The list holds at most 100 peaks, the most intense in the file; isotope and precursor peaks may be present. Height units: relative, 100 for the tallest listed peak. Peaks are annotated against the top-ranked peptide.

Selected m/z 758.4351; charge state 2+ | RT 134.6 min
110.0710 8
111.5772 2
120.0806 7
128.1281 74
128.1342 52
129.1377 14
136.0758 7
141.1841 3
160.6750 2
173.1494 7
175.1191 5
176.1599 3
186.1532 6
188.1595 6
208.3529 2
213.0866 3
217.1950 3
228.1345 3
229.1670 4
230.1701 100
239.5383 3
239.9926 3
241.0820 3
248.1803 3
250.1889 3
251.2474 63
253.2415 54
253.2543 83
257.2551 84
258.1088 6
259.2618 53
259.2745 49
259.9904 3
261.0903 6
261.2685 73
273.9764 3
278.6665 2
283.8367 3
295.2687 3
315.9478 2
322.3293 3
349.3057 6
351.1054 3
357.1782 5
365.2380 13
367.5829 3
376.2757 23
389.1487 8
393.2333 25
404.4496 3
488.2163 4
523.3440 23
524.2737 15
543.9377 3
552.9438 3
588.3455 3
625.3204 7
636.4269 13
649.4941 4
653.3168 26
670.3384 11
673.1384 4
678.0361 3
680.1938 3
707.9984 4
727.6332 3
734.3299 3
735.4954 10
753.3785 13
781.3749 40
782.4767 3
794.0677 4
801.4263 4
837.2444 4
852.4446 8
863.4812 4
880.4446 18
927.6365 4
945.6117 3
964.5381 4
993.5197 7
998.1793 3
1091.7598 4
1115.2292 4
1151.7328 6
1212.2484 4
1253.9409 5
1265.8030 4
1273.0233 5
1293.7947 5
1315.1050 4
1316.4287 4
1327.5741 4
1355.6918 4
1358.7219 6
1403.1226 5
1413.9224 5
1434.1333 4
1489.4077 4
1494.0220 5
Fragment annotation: imm(F) at 120.0806; tag reporter at 128.1281; tag reporter at 128.1342; tag reporter at 129.1377; imm(Y) at 136.0758; tag ion at 230.1701; int. EQV at 357.1782; a1 at 365.2380; y1 at 376.2757; int. MEQ at 389.1487; b1 at 393.2333; int. MEQV at 488.2163; y2 at 523.3440; b2 at 524.2737; a3 at 625.3204; y3 at 636.4269; b3 at 653.3168; y4 at 735.4954; a4 at 753.3785; b4 at 781.3749; a5 at 852.4446; b5 at 880.4446; b6 at 993.5197
Putative peptide: [+229.1629]-YMEQVIFK[+229.1629], 0.99
PTMs: a TMT 6/10/11-plex tag on the N-terminus and a TMT 6/10/11-plex tag on K8
Elemental formula: C66[13C]8H116N12[15N]2O17S
Calculated monoisotopic mass: 1514.8573 Da
Mass error: -1.1 ppm
Bonds covered: 7 of 7
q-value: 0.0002
Protein's organism: Mytilus galloprovincialis
Neutral mass: 1514.856 Da

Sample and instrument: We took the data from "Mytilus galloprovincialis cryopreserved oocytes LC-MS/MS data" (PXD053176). Sample from Mytilus galloprovincialis. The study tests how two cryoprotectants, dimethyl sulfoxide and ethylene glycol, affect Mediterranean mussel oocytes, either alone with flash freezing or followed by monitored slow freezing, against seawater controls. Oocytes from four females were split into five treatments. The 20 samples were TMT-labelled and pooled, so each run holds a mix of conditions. Conditions of this sample: material: oocytes; multiplexed conditions: seawater control, DMSO 1.5 M, ethylene glycol 1.5 M, each cryoprotectant with flash freezing or monitored slow freezing; fraction: 6. Digestion enzyme: trypsin. MS instrument: LTQ Orbitrap Elite.